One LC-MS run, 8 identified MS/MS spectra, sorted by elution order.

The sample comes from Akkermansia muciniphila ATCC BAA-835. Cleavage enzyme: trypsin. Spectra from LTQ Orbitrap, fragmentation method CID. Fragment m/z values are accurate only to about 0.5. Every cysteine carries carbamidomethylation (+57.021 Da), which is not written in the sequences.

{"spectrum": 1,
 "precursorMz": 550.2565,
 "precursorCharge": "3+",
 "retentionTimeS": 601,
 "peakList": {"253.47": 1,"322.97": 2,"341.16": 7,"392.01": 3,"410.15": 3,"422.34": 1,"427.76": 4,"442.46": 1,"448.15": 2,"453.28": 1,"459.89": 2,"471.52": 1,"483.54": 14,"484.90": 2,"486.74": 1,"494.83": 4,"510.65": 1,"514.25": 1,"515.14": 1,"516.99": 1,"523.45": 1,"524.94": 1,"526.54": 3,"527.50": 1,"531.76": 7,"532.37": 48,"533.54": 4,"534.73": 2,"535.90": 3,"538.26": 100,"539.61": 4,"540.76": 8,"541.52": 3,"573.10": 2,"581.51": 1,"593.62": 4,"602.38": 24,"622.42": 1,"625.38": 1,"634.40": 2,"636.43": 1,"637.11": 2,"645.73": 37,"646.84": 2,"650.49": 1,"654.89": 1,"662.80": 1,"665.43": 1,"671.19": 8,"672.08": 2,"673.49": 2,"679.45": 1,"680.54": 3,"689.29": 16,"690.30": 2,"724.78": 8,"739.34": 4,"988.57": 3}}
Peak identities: 341.16 b4-H2O, 483.54 y14+++, 494.83 y9++, 538.26 y10++, 602.38 y11++, 645.73 y12++, 689.29 y13++, 724.78 y14++, 988.57 y9
Likeliest peptide: EAASSQSPYSGNHSVK
Estimated confidence: 90%

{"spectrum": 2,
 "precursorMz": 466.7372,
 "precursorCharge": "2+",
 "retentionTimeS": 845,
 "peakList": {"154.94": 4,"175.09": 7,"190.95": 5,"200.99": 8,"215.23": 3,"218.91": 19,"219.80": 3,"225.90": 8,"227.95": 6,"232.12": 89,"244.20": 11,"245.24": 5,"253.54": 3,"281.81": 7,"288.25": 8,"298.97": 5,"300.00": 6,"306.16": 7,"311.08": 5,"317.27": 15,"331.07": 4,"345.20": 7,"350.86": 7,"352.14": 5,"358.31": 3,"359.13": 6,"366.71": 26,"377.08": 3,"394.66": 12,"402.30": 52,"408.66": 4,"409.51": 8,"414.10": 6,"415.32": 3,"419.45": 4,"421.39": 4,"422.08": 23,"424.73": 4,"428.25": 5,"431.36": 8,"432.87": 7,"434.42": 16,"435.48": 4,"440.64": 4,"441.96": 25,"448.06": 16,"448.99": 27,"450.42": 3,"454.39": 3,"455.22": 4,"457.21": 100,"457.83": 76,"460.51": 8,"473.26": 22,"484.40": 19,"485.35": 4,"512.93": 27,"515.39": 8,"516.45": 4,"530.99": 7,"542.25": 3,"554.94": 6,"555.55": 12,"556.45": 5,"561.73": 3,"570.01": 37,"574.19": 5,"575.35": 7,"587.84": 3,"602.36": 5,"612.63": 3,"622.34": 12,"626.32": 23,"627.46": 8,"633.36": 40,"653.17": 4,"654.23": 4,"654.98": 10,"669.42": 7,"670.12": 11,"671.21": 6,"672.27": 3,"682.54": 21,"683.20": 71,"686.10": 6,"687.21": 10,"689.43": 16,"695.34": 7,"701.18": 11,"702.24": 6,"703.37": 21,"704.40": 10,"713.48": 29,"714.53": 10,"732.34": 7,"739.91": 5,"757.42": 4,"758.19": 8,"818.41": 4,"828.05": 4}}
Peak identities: 175.09 y1, 200.99 b2, 232.12 y2, 317.27 y6++, 345.20 y3, 366.71 y7++, 402.30 y4, 457.83 parent-H2O++, 473.26 y5, 633.36 y6, 683.20 b7-H2O, 701.18 b7, 702.24 b7 M+1, 732.34 y7, 758.19 b8
Likeliest peptide: EAVCAGIGR
Estimated confidence: 99%

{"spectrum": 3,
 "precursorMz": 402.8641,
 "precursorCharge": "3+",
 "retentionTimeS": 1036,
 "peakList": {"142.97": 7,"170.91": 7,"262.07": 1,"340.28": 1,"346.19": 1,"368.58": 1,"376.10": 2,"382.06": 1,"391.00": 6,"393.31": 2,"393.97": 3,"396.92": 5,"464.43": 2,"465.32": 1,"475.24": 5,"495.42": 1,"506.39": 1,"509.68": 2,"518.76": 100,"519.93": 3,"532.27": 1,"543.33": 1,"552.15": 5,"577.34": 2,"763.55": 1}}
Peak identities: 142.97 a2, 170.91 b2, 391.00 y3, 396.92 parent-H2O+++, 475.24 y7++, 509.68 y8-H2O++, 518.76 y8++
Likeliest peptide: GISWKEDESR
Estimated confidence: 99%

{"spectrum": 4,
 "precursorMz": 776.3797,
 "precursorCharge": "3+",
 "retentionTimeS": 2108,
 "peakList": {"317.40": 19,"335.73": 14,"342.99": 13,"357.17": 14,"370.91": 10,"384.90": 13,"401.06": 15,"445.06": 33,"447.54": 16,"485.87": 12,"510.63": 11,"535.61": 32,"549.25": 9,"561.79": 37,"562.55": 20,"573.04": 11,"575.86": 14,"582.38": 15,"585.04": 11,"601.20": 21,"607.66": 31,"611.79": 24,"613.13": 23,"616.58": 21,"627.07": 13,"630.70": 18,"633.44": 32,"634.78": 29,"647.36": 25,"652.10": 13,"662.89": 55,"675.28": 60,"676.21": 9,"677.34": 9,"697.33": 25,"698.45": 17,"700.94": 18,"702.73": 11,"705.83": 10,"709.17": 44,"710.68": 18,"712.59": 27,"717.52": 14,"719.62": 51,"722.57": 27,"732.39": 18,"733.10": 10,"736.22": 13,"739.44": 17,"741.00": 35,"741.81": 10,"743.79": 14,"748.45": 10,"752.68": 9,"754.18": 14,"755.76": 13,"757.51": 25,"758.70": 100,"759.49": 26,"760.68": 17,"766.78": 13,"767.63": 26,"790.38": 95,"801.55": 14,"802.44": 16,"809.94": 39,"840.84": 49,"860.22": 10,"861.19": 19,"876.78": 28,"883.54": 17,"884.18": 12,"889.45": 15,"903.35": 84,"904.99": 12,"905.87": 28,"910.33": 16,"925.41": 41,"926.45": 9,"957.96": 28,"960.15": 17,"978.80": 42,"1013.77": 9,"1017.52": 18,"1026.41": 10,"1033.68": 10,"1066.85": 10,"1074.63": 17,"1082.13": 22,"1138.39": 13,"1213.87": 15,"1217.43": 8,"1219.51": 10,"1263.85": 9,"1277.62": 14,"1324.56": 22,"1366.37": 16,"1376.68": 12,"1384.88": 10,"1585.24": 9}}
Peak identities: 342.99 a3, 370.91 b3, 445.06 y8++, 561.79 b10++, 675.28 y6, 676.21 y6 M+1, 709.17 b6 or y13++, 719.62 b13++, 790.38 y7, 809.94 y15++, 883.54 b16++, 889.45 y8, 910.33 b8, 978.80 y18++
Likeliest peptide: QELPLQSNDPMNAVDLDTAQK
Estimated confidence: 99%

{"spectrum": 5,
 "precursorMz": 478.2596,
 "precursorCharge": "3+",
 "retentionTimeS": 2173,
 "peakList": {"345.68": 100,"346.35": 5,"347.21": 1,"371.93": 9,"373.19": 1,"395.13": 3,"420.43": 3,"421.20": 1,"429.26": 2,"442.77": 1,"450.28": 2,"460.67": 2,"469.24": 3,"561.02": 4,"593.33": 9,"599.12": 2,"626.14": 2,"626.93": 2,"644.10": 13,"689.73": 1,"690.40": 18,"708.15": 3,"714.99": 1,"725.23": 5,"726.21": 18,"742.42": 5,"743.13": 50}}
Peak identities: 345.68 y6++, 371.93 b7++, 395.13 y7++, 469.24 b9++, 593.33 y5, 644.10 b6, 690.40 y6, 725.23 b7-H2O, 726.21 b7-NH3, 743.13 b7
Likeliest peptide: TNLAMLVPPASYR
Estimated confidence: 90%

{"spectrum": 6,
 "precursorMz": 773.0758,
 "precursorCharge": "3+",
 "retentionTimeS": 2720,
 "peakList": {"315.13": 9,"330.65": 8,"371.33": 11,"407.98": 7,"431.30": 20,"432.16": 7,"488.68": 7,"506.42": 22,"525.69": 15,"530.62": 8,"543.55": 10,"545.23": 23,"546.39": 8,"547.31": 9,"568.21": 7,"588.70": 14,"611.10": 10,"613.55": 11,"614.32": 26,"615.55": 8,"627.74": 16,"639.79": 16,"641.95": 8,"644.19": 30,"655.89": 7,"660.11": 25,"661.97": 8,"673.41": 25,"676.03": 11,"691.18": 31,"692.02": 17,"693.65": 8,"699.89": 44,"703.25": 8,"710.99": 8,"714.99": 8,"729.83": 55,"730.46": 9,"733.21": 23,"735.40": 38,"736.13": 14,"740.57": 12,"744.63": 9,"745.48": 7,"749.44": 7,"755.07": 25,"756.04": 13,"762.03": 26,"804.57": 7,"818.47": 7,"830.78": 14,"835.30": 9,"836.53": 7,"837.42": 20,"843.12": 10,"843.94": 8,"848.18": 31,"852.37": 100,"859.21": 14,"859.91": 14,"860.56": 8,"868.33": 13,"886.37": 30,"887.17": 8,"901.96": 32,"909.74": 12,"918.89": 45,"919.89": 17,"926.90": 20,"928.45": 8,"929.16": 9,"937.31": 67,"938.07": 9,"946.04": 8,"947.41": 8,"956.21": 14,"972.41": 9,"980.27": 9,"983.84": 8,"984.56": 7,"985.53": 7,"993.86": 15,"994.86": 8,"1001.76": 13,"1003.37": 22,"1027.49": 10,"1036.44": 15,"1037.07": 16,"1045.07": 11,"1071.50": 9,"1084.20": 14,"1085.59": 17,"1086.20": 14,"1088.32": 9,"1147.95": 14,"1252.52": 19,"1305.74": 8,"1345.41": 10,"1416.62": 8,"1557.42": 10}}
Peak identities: 545.23 y5, 546.39 y5 M+1, 644.19 y6, 673.41 b15++, 699.89 y14++, 729.83 b16++, 735.40 y15++, 837.42 b18++, 848.18 b9, 852.37 y17++, 859.21 y8, 901.96 y18++, 928.45 y19-H2O++, 937.31 y19++, 972.41 y9, 993.86 y20++, 1027.49 b22-H2O++, 1036.44 b22++, 1086.20 b23++, 1345.41 b15
Likeliest peptide: DSGAIAVYAAPGSNAINTVDALVK
Estimated confidence: 90%

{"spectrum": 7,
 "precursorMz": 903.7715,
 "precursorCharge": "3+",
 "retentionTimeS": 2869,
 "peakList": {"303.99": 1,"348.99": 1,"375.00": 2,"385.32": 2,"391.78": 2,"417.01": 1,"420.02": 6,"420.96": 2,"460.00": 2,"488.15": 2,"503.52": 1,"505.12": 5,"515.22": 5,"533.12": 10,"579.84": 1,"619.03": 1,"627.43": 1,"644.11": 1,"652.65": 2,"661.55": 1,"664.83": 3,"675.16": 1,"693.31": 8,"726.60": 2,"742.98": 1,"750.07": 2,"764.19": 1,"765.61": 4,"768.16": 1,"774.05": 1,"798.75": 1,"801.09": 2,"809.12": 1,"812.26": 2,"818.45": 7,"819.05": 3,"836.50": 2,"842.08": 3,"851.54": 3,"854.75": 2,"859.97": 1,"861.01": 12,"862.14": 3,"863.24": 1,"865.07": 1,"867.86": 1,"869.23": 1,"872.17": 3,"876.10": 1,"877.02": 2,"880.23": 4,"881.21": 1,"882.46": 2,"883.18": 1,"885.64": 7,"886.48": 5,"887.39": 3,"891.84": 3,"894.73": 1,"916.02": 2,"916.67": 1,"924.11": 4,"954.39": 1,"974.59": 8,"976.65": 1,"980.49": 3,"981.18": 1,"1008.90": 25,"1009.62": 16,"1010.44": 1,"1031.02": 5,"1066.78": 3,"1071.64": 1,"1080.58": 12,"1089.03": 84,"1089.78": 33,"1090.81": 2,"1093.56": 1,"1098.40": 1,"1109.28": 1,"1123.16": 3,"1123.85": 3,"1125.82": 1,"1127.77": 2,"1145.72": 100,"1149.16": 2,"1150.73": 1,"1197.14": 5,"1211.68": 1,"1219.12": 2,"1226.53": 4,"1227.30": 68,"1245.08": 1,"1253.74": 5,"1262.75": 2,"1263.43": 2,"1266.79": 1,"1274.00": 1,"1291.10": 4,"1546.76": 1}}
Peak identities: 420.02 b5, 420.96 b5 M+1, 533.12 b6, 693.31 b7, 765.61 y13++, 818.45 y21+++, 851.54 y15++, 861.01 b17++, 916.02 y16++, 1008.90 y18++, 1080.58 b21-H2O++ or y19-NH3++, 1089.03 y19++, 1089.78 b21++, 1145.72 y20++, 1227.30 y21++, 1253.74 y22-H2O++, 1291.10 y23++
Likeliest peptide: GAGAYICGEETALLNSLEGDRPYPR
Estimated confidence: 99%

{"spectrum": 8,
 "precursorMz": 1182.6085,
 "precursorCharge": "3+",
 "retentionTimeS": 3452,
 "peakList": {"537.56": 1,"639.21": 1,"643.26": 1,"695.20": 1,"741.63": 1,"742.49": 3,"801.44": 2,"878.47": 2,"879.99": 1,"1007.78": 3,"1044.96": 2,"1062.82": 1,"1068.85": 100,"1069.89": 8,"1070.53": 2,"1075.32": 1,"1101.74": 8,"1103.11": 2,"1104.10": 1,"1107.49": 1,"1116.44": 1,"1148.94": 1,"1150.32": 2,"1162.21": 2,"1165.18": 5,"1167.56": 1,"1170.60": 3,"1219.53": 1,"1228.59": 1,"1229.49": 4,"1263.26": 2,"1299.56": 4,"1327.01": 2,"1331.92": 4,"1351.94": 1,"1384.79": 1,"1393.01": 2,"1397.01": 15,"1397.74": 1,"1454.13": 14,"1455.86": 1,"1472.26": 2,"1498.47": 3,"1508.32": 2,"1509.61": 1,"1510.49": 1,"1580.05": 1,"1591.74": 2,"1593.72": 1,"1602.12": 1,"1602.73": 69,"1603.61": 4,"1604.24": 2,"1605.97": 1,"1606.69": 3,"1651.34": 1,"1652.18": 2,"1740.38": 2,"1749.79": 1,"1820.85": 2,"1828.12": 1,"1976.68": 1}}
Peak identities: 1068.85 y32+++, 1150.32 b24-H2O++, 1229.49 y11, 1299.56 y26++, 1397.01 y28++, 1454.13 y29++, 1602.73 y32++, 1652.18 y33++
Likeliest peptide: ELVPSLNPVAAAGLSLGEFTAHAAAGTYSFEEGLR
Estimated confidence: 99%